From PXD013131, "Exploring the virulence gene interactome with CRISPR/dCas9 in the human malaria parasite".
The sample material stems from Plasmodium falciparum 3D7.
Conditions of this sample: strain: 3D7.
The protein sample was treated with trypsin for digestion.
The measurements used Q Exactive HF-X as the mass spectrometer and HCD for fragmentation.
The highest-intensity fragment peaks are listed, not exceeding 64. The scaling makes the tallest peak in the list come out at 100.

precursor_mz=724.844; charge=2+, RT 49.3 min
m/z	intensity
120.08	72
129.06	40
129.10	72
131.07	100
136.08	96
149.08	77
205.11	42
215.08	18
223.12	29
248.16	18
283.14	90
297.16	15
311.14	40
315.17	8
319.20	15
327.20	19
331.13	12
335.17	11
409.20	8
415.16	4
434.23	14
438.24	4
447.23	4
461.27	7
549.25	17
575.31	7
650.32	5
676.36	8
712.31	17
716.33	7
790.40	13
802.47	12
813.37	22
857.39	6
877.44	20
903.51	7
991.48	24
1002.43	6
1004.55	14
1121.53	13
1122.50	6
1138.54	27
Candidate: YFFNSNTNSLNK [very strong, 99%]
Modifications: none; Molecular formula: C65H93N17O21; Matched intensity: 50%; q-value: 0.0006; From protein: RING-type E3 ubiquitin transferase (PF3D7_0826500, C0H4Y0); Protein positions: 385-396; Precursor neutral mass: 1447.673 Da; Stretches of unproven order: Y1-F2, S9-K12
Peak identities: imm. F at 120.08 | y1-H2O at 129.10 | imm. Y at 136.08 | a2 at 283.14 | internal-NSL-H2O at 297.16 | b2 at 311.14 | internal-NSL at 315.17 | y4 at 461.27 | y5 at 575.31 | y6 at 676.36 | parent-NH3^2 at 716.33 | y7 at 790.40 | y8 at 877.44 | y9 at 991.48 | y10-NH3 at 1121.53 | y10 at 1138.54